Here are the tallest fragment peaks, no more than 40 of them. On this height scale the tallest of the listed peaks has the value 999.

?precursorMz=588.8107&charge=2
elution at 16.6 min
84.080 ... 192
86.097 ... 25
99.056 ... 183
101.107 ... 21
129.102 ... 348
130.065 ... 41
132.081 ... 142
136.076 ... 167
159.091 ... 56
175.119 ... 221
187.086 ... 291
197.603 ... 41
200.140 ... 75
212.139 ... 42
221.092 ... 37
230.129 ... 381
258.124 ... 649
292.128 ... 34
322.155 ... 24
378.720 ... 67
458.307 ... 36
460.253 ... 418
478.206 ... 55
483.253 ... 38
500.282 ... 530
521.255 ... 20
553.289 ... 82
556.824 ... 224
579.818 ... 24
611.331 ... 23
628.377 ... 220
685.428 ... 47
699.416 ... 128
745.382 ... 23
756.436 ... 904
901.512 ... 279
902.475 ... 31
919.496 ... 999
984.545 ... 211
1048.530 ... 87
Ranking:
- AWYGAKPVER (99%)
Modifications: none; Molecular formula: C55H81N15O14; Mass error: -1.6 ppm; Intensity explained: 72%; Backbone bonds with an ion: 7 of 9; Neutral mass: 1175.607 Da
What each peak is: 84.080 [immonium K-NH3] | 101.107 [immonium K] | 136.076 [immonium Y] | 159.091 [immonium W] | 175.119 [y1] | 200.140 [internal AK] | 221.092 [internal YG] | 230.129 [a2] | 258.124 [b2] | 292.128 [internal YGA] | 378.720 [y7^2] | 460.253 [y8^2] | 478.206 [b4] | 483.253 [y4-NH3] | 500.282 [y4] | 553.289 [y9^2] | 628.377 [y5] | 699.416 [y6] | 756.436 [y7] | 902.475 [y8-NH3] | 919.496 [y8]

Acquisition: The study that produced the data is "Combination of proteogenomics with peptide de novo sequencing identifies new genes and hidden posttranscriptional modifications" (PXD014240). The sample was taken from Sordaria macrospora. The sample: strain: R19027 (wild type); genotype: wild type; genome: PRJNA391581; material: mycelium; time: 7 days; medium: BMM liquid medium; method: trypsin digestion, pH 8. The sample was digested using trypsin.